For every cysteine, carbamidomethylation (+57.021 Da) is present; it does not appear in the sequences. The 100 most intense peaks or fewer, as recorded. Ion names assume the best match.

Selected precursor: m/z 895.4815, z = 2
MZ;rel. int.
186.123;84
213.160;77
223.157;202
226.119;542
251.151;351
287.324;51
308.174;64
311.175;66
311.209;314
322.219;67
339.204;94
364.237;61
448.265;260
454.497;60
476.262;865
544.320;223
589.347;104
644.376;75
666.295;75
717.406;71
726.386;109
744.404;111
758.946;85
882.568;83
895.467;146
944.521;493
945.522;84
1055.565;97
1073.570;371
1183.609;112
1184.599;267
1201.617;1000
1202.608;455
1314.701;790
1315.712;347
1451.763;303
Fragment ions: 544.320 y5; 744.404 y7; 944.521 y9; 1073.570 y10; 1201.617 y11; 1314.701 y12; 1451.763 y13; 726.386 y13²⁺; 226.119 b3; 339.204 b4; 476.262 b5; 589.347 b6; 717.406 b7; 1183.609 y11-H2O; 1184.599 y11-NH3; 311.209 a4; 448.265 a5; 223.157 LH-CO internal; 251.151 LH internal; 308.174 GLH internal; 364.237 LHL internal; 945.522 y9+i; 1315.712 y12+i
What it could be: {"[Delta:H(2)C(2)]-AAGLHLQESIAEQGALR": 0.85, "another sequence or form": 0.15}
Modifications: an acetaldehyde adduct on the N-terminus | Error: +0.1 ppm | Cleavages seen: 8 of 16 | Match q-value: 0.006 | Observed mass: 1788.948 Da

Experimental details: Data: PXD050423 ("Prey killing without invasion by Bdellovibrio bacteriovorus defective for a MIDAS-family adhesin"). Sample conditions: organism: Escherichia coli prey with Bdellovibrio bacteriovorus predator; strain: B. bacteriovorus HD100 Δbd0875 on E. coli S17-1; material: empty bdelloplasts enriched by Percoll gradient; genotype: predator deletion of bd0875 (MIDAS adhesin). The peptides result from digestion with trypsin. Instrument: Q Exactive; fragmentation: HCD.